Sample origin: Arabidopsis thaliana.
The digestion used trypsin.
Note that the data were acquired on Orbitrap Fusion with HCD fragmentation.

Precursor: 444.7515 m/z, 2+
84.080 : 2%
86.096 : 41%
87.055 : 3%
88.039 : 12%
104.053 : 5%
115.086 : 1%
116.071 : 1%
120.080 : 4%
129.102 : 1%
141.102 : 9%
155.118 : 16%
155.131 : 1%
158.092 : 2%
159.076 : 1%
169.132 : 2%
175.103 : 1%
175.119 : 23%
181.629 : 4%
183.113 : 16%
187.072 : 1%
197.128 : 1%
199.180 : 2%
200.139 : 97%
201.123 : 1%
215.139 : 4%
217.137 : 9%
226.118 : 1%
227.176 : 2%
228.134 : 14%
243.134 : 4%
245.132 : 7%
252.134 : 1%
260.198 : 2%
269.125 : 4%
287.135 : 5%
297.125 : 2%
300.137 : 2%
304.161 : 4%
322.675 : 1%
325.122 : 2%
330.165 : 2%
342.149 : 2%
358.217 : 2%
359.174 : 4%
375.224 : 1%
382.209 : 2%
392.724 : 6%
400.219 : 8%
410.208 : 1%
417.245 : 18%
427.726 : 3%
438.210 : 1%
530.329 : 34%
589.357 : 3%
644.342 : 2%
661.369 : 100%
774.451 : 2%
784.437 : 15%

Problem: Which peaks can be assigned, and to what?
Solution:
y1 +R: 175.119
y2 +E: 304.161
y3 +L: 417.245
y4 +I: 530.329
y5 +M: 661.369
y6 +I: 774.451
b2 +NI: 228.134
b3 +M: 359.174
y1-NH3: 158.092
y2-NH3: 287.135
y3-NH3: 400.219
y5-NH3: 644.342
y5-NH3²⁺: 322.675
b3-NH3: 342.149
a1: 87.055
a2: 200.139
int(IL-CO): 199.180
int(LE-CO): 215.139
int(IM-CO): 217.137
int(IL): 227.176
int(LE): 243.134
int(IM): 245.132
int(IMI): 358.217
L/I immonium: 86.096
M immonium: 104.053

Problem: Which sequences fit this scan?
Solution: NIMILER
Match confidence: high
Next best: n/a

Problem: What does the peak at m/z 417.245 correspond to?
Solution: m/z: 417.245 | Ion: y3 | Description: the last 3 residues (LER), charge 1+

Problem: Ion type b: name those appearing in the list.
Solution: b2 and b3.

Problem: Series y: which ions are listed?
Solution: y1, y2, y3, y4, y5 and y6.